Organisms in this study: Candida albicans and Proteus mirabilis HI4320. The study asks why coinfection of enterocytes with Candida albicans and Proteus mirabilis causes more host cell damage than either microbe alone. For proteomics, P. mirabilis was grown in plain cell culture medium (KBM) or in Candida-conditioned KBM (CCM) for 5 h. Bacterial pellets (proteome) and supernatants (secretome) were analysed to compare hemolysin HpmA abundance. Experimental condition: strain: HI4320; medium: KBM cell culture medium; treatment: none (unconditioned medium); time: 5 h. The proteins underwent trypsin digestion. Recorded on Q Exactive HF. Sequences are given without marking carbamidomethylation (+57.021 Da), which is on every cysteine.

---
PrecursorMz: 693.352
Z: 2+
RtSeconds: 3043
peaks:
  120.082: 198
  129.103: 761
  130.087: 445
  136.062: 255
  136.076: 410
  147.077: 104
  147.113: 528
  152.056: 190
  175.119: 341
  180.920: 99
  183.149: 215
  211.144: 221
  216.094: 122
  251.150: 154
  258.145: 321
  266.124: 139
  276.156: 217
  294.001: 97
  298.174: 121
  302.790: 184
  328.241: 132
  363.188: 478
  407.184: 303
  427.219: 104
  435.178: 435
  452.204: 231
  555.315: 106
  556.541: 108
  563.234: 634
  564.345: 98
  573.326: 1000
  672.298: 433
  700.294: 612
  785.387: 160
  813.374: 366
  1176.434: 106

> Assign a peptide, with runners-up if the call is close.
  [-17.0265]-QWHQHIPLSEK (99%)

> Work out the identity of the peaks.
129.10 [y1-H2O], 130.09 [y1-NH3], 147.11 [y1], 183.15 [IP-CO internal], 211.14 [IP internal], 251.15 [HI internal], 258.15 [y2-H2O], 266.12 [HQ internal], 276.16 [y2], 363.19 [y3], 407.18 [a3], 427.22 [PLSE internal], 435.18 [b3], 452.20 [WHQ internal], 555.32 [y5-H2O], 563.23 [b4], 573.33 [y5], 672.30 [a5], 700.29 [b5], 785.39 [a6], 813.37 [b6]

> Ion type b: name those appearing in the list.
b3, b4, b5 and b6.

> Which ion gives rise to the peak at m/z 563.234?
Identity of m/z 563.234: b4 - the first 4 residues (QWHQ), charge 1+.

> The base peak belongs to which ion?
The peak at m/z 573.326 comes from y5, that is, the last 5 residues (PLSEK), charge 1+.